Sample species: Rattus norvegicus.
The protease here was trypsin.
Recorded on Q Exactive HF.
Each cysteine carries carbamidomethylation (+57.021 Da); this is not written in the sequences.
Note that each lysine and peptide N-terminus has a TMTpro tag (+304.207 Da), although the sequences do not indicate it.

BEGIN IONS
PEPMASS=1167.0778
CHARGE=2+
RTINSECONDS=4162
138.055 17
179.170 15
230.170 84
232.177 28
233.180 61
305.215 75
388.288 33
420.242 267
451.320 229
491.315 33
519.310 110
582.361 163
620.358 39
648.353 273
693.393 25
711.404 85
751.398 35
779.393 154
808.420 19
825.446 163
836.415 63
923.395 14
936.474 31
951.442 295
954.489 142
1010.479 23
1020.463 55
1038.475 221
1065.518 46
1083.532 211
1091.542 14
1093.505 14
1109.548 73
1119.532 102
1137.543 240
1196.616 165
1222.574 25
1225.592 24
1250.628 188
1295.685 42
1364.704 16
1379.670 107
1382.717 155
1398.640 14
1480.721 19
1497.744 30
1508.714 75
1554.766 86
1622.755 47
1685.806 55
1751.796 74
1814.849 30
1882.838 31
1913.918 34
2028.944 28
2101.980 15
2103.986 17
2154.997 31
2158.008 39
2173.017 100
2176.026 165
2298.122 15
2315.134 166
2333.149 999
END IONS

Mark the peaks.
- 451.32: y1+
- 582.36: y2+
- 711.40: y3+
- 825.45: y4+
- 954.49: y5+
- 1083.53: y6+
- 1196.62: y7+
- 1295.69: y8+
- 1382.72: y9+
- 1497.74: y10+
- 1554.77: y11+
- 1685.81: y12+
- 1814.85: y13+
- 1913.92: y14+
- 420.24: b1+
- 519.31: b2+
- 648.35: b3+
- 779.39: b4+
- 836.42: b5+
- 951.44: b6+
- 1038.48: b7+
- 1137.54: b8+
- 1250.63: b9+
- 1379.67: b10+
- 1508.71: b11+
- 1622.76: b12+
- 1751.80: b13+
- 1882.84: b14+
- 693.39: y3-H2O+
- 808.42: y4-NH3+
- 936.47: y5-H2O+
- 1065.52: y6-H2O+
- 1364.70: y9-H2O+
- 1480.72: y10-NH3+
- 1020.46: b7-H2O+
- 1119.53: b8-H2O+
- 491.32: a2+
- 620.36: a3+
- 751.40: a4+
- 1010.48: a7+
- 1109.55: a8+
- 2333.15: precursor+
- 305.22: whole tag

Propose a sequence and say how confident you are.
1. DVEMGN[+0.9840]SVIEENEMK 0.99

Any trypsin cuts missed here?
None were missed.

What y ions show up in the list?
y1, y2, y3, y4, y5, y6, y7, y8, y9, y10, y11, y12, y13 and y14.